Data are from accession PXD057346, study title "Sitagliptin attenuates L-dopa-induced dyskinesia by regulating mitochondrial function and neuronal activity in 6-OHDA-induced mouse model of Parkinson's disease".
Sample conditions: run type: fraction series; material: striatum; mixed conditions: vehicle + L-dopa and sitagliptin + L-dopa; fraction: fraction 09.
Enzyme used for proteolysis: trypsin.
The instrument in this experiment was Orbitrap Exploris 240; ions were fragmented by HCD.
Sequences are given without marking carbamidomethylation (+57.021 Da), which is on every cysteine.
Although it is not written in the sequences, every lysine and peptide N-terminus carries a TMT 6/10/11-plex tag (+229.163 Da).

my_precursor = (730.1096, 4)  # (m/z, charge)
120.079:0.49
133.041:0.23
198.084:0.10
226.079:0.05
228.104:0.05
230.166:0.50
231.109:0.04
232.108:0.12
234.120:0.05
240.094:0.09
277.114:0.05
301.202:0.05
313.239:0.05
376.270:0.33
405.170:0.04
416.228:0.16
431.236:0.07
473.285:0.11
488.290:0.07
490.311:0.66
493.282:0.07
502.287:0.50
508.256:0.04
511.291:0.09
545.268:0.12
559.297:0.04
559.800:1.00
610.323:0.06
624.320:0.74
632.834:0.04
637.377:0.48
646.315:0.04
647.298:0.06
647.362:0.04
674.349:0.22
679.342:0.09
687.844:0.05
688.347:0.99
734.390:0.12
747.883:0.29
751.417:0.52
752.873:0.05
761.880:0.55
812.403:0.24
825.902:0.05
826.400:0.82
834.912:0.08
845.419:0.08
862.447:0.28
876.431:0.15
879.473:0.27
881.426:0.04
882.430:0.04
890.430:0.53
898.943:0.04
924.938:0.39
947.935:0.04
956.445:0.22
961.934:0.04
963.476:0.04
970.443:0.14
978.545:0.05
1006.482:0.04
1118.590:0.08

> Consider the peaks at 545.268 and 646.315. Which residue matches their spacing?
The residue mass of threonine (T) is 101.048, which matches the gap of 101.047.

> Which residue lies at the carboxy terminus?
Lysine, i.e. K.

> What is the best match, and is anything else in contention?
ADETKDEQFEQCVQNFNK - confident

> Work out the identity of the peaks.
y1 = 376.27; y2 = 490.31; y3 = 637.38; y4 = 751.42; y5 = 879.47; y6 = 978.55; b1 = 301.20; b2 = 416.23; b3 = 545.27; b4 = 646.32; b5(2+) = 502.29; b6 = 1118.59; b6(2+) = 559.80; b7(2+) = 624.32; b8(2+) = 688.35; b9(2+) = 761.88; b10(2+) = 826.40; b11(2+) = 890.43; b12(2+) = 970.44; y2-17 = 473.29; y4-17 = 734.39; y5-17 = 862.45; b5-18(2+) = 493.28; b8-18(2+) = 679.34; b9-18(2+) = 752.87; b11-18(2+) = 881.43; b12-17(2+) = 961.93; int. FE = 277.11; int. EQF = 405.17; imm F = 120.08; imm C(cam) = 133.04; intact tag = 230.17

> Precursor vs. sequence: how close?
Error in ppm: -15.0 (calculated m/z 730.1206).

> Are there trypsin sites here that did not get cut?
Number missed: 1, directly after K5.